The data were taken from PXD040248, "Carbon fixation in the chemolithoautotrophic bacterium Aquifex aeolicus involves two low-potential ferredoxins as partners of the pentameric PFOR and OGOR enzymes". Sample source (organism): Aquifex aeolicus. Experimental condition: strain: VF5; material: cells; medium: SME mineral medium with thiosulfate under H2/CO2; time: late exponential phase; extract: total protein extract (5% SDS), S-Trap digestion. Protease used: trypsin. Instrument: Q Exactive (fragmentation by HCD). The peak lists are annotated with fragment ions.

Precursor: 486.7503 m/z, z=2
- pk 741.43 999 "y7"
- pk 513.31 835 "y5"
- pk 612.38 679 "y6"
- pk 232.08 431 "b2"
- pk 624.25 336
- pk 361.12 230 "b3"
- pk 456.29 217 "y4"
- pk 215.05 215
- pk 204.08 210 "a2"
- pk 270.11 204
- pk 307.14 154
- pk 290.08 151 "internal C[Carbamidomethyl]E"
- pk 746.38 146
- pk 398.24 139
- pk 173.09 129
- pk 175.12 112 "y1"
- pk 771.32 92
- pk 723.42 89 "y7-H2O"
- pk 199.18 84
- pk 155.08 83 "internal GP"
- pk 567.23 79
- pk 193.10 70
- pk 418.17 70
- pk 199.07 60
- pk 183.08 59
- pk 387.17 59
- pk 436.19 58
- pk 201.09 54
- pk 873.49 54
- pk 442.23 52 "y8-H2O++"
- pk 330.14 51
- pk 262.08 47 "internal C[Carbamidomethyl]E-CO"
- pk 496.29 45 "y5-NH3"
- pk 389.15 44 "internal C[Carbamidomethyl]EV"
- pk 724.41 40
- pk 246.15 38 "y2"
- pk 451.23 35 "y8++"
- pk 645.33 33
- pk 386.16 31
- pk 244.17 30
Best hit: AC[Carbamidomethyl]EVGPLAR
How sure: 99%
Not ruled out: none in contention
Monoisotopic mass: 971.4859 Da | Precursor mass error: +0.2 ppm | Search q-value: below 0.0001 | Taxon: Aquifex aeolicus | Observed mass: 971.486 Da | Residues the ladder does not order: P6-L7